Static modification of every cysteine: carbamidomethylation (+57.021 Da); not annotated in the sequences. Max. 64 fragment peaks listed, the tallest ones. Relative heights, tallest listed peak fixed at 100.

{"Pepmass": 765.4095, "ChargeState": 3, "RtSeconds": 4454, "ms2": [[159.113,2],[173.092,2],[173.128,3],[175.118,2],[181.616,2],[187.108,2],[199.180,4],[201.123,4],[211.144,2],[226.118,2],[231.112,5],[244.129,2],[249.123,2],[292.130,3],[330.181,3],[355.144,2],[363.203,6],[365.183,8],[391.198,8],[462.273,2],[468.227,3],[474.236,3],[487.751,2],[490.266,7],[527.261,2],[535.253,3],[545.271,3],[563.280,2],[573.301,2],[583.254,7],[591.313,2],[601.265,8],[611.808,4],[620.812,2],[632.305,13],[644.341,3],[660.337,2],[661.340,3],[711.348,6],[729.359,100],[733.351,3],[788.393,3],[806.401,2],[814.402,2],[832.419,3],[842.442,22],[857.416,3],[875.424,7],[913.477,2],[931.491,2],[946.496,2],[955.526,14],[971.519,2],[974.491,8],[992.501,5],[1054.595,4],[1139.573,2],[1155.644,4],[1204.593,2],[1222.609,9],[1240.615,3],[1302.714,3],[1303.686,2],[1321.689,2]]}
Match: VSGFVTAGSSVFTVILPPCLDK, 0.99
Modified residues: only the fixed ones | Formula: C105H168N24O31S | Precursor error: +1.7 ppm | Intensity explained: 82% | Bonds covered: 14 of 21 | Taxon: Drosophila melanogaster | Neutral mass: 2293.207 Da
Annotation: 729.359 [y6]; 842.442 [y7]; 955.526 [y8]; 632.305 [y5]; 1222.609 [b13-H2O]; 365.183 [y6^2+]; 391.198 [b4]; 974.491 [b11-H2O]; 875.424 [b10-H2O]; 583.254 [internal-PPCLD]; 490.266 [b5]; 363.203 [a4]; 711.348 [y6-H2O]; 231.112 [internal-FT-H2O]; 992.501 [b11]; 1054.595 [y9]; 1155.644 [y10]; 201.123 [internal-VT]; 468.227 [internal-LPPC]; 535.253 [y4]; 173.128 [internal-VT-CO]; 292.130 [internal-SGF]; 644.341 [b7-H2O]; 1302.714 [y11]; 788.393 [b9-H2O]; 1240.615 [b13]; 1321.689 [b14-H2O]; 187.108 [b2]; 226.118 [b3-H2O]; 244.129 [b3]; 159.113 [a2]; 355.144 [internal-PPC]; 573.301 [b6-H2O]; 462.273 [a5]; 249.123 [internal-FT]; 806.401 [b9]; 591.313 [b6]; 173.092 [internal-TA]; 211.144 [internal-LP]; 1139.573 [b12]

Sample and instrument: The sample analysed here came from Drosophila melanogaster. Recorded for this sample: material: ovary; extract: streptavidin-enriched biotinylated peptides. Enzyme used for proteolysis: trypsin. Spectra were recorded on Orbitrap Eclipse using HCD fragmentation.